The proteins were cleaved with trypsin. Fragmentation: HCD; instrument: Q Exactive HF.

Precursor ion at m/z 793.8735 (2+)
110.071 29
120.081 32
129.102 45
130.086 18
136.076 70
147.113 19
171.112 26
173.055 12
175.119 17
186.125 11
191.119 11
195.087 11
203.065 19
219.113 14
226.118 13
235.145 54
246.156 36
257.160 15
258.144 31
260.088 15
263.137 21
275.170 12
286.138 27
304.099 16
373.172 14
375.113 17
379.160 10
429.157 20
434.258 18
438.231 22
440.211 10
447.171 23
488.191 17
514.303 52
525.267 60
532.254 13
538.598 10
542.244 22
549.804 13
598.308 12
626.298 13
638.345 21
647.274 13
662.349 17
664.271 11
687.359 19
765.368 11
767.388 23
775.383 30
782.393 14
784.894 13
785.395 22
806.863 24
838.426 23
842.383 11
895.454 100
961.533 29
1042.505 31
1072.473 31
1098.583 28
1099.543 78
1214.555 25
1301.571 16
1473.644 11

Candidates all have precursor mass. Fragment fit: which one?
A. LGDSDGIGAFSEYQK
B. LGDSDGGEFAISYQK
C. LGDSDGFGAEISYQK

LGDSDGFGAEISYQK, candidate C.

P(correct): 99%
Labelled peaks:
mz,ion
120.081,immonium F
129.102,y1-H2O
130.086,y1-NH3
136.076,immonium Y
147.113,y1
171.112,b2
173.055,int GD
203.065,int DS
257.160,y2-H2O
258.144,a3
260.088,int GDS
275.170,y2
286.138,b3
373.172,b4
375.113,int GDSD
379.160,int SYQ
438.231,y3
488.191,b5
525.267,y4
638.345,y5
767.388,y6
838.426,y7
895.454,y8
1042.505,y9
1099.543,y10
1214.555,y11
1301.571,y12
1473.644,y14